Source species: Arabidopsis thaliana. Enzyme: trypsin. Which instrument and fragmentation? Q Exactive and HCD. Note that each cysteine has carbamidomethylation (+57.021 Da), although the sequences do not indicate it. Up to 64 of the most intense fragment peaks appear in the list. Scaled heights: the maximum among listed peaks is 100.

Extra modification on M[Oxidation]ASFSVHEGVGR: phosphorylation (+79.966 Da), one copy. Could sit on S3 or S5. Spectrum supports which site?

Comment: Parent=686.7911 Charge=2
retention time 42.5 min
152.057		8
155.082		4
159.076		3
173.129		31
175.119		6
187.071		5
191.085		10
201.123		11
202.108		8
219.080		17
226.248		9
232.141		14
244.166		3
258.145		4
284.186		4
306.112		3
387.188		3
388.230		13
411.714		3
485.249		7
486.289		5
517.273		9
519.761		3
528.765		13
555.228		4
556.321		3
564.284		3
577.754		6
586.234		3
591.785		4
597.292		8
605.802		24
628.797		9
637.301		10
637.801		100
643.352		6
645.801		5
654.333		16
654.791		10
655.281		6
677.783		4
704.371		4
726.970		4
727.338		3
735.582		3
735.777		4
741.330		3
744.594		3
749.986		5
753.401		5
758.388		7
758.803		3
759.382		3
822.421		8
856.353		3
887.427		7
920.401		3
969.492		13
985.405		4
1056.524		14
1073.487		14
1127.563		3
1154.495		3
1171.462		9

The peptide is M[Oxidation]ASFS[Phospho]VHEGVGR; the site is S5. Localization to S5 is in line with b3+ at 306.112 and y8+ at 920.401; localization to S3 is not.

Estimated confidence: 99%
Ion assignments: 637.801 parent-H3PO4++ | 219.080 b2+ | 654.333 y6+ | 232.141 y2+ | 1056.524 y10-H3PO4+ | 528.765 y10-H3PO4++ | 388.230 y4+ | 969.492 y9-H3PO4+ | 191.085 a2+ | 637.301 y6-NH3+ | 654.791 parent-CH4SO++ | 517.273 y5+ | 822.421 y8-H3PO4+ | 485.249 y9-H3PO4++ | 175.119 y1+ | 577.754 y10++ | 753.401 y7+ | 187.071 internal EG | 677.783 parent-H2O++ | 155.082 b2-CH4SO+ | 1127.563 y11-H3PO4+ | 411.714 y8-H3PO4++ | 920.401 y8+ | 306.112 b3+ | 1154.495 y10+ | 159.076 internal AS | 564.284 y11-H3PO4++